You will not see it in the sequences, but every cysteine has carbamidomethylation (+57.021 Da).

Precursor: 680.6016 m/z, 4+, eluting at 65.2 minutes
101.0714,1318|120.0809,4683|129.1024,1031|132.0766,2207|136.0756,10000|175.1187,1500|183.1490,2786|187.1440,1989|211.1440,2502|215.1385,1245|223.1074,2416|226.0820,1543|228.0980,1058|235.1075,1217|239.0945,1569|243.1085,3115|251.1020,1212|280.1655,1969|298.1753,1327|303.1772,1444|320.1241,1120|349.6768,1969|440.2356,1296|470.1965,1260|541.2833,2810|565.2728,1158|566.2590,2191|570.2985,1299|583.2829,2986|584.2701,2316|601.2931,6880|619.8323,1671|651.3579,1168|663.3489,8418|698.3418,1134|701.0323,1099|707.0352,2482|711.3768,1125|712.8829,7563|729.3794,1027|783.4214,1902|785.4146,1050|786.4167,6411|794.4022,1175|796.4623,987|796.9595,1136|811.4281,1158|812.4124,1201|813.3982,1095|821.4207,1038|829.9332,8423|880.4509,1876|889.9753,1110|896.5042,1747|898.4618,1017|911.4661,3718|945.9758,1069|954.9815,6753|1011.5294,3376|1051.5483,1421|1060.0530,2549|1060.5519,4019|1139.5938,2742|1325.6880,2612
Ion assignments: 1139.5938 y9; 570.2985 y9^2; 619.8323 y10^2 +V; 1325.6880 y11 +S; 663.3489 y11^2; 712.8829 y12^2 +V; 786.4167 y13^2 +F; 829.9332 y14^2 +S; 911.4661 y15^2 +Y; 954.9815 y16^2 +S; 1011.5294 y17^2 +L; 1060.0530 y18^2 +P; 707.0352 y18^3; 243.1085 b2 +NQ; 601.2931 b6; 698.3418 b7 +P; 811.4281 b8 +L; 898.4618 b9 +S; 821.4207 y14-NH3^2; 945.9758 y16-H2O^2; 1051.5483 y18-NH3^2; 226.0820 b2-NH3; 470.1965 b5-H2O; 583.2829 b6-H2O; 584.2701 b6-NH3; 794.4022 b8-NH3; 880.4509 b9-H2O; 183.1490 int(LP-CO); 187.1440 int(TL-CO); 211.1440 int(LP); 215.1385 int(TL); 223.1074 int(SY-CO); 235.1075 int(SF); 251.1020 int(SY); 280.1655 int(PLS-H2O); 298.1753 int(PLS); 101.0714 immonium Q; 120.0809 immonium F; 136.0756 immonium Y; 1060.5519 y18^2+i
Interpretation: NQGSTLPLSYSFVSVQ[Deamidated]DLKTHQRL - 55%; else NQGSTLPLSYSFVSVQDLKTHQ[Deamidated]RL - 35%
The fragments leave the site open.
Source protein: CST complex subunit CTC1 (CTC1, Q2NKJ3)

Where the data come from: The sample derives from Homo sapiens. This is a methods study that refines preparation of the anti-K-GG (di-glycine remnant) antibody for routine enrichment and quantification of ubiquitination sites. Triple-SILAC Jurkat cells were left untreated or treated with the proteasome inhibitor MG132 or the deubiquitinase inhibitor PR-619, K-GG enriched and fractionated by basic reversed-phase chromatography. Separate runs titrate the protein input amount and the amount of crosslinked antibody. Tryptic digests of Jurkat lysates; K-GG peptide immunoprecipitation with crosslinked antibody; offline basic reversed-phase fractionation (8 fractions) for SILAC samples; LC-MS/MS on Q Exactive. Sample details: extract: K-GG peptide immunoprecipitation; dose: 10 mg protein input. Dissociation method: HCD.